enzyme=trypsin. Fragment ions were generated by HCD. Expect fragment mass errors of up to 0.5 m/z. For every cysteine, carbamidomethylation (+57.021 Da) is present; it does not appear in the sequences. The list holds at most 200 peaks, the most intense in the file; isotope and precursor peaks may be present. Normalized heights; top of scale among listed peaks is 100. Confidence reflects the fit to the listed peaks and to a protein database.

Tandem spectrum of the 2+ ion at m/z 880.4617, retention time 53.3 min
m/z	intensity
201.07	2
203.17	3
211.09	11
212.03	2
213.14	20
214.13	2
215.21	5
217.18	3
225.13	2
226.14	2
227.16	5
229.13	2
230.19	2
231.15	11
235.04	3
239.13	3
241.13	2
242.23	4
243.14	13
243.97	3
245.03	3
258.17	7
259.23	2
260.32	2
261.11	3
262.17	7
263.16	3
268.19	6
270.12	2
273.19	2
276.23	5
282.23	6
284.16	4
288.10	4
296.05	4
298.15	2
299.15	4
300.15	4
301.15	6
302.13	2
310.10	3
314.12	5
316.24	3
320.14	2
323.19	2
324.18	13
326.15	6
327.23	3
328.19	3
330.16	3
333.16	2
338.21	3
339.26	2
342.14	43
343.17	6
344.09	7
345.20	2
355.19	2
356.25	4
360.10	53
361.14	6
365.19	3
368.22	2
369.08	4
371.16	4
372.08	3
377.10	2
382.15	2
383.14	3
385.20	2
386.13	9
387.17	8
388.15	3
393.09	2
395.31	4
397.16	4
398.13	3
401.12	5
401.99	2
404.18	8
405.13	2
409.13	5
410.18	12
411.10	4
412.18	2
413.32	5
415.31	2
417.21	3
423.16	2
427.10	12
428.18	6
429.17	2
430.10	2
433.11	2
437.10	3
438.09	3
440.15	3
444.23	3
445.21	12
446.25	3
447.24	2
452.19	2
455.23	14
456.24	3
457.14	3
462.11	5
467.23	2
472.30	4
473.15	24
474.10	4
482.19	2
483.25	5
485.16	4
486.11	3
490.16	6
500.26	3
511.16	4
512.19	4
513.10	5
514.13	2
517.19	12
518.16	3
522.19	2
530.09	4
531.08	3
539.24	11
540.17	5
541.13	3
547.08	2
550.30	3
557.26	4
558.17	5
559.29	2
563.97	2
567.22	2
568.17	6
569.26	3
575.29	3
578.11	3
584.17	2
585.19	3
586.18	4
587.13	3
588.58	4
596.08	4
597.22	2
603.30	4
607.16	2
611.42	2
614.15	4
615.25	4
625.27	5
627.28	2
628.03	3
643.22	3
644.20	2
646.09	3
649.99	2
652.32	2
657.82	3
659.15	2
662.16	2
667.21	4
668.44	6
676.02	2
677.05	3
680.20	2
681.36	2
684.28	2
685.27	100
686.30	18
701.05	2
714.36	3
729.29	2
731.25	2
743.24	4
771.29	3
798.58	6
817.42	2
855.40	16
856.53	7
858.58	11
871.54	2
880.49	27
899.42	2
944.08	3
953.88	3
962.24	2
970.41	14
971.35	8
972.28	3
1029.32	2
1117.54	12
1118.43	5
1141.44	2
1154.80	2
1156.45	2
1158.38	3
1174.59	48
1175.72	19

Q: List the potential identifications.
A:
1. ETEIIGFDGIPALQEK (firm)

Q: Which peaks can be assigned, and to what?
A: 213.14 [b2-H2O] | 231.15 [b2] | 342.14 [b3-H2O] | 360.10 [b3] | 361.14 [b3 isotope] | 386.13 [y3-H2O] | 404.18 [y3] | 405.13 [y3 isotope] | 445.21 [a4] | 455.23 [b4-H2O] | 456.24 [b4-H2O isotope] | 473.15 [b4] | 474.10 [b4 isotope] | 517.19 [y4] | 518.16 [y4 isotope] | 615.25 [a6] | 625.27 [b6-H2O] | 685.27 [y6] | 686.30 [y6 isotope] | 855.40 [y8] | 856.53 [y8 isotope] | 970.41 [y9] | 971.35 [y9 isotope] | 1117.54 [y10] | 1118.43 [y10 isotope] | 1174.59 [y11] | 1175.72 [y11 isotope]

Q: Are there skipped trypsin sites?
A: No.